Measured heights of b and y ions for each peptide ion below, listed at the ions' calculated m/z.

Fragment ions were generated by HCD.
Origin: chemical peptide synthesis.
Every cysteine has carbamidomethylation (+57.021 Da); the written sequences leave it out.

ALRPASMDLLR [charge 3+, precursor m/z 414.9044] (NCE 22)
175.119 6 y1
185.128 4 b2
201.147 3 y3++
255.163 3 b5++
258.661 3 y4++
288.203 21 y2
298.679 9 b6++
324.181 9 y5++
341.230 7 b3
364.200 4 b7++
367.697 2 y6++
401.287 31 y3
421.713 7 b8++
451.742 2 y8++
478.255 1 b9++
509.319 19 b5
516.314 100 y4
529.792 36 y9++
586.334 18 y10++
596.352 62 b6
647.354 19 y5
727.392 8 b7
734.387 6 y6
842.419 11 b8

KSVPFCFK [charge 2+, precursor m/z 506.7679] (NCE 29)
147.113 4 y1
216.134 6 b2
280.166 5 b5++
294.181 5 y2
315.203 11 b3
349.670 5 y5++
399.204 1 y6++
454.212 12 y3
559.324 1 b5
601.280 5 y4
698.333 100 y5
719.354 2 b6
797.401 19 y6
866.423 4 b7
884.433 41 y7

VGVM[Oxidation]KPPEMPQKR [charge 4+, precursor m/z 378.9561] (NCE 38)
157.097 21 b2
175.119 54 y1
264.666 20 y4++
303.214 11 y2
330.187 5 y5++
431.272 17 y3
443.234 31 y7++
491.761 44 y8++
528.325 100 y4
659.366 34 y5
788.408 13 y6
885.461 40 y7
982.514 32 y8

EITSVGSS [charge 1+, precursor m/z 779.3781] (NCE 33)
106.050 4 y1
193.082 20 y2
243.134 100 b2
250.103 17 y3
344.182 34 b3
349.172 22 y4
431.214 24 b4
436.204 11 y5
530.282 4 b5
537.251 12 y6
587.304 5 b6

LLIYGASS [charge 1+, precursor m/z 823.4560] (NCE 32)
193.082 7 y2
227.175 100 b2
264.119 3 y3
321.140 5 y4
340.259 28 b3
484.204 20 y5
597.288 3 y6
631.381 6 b6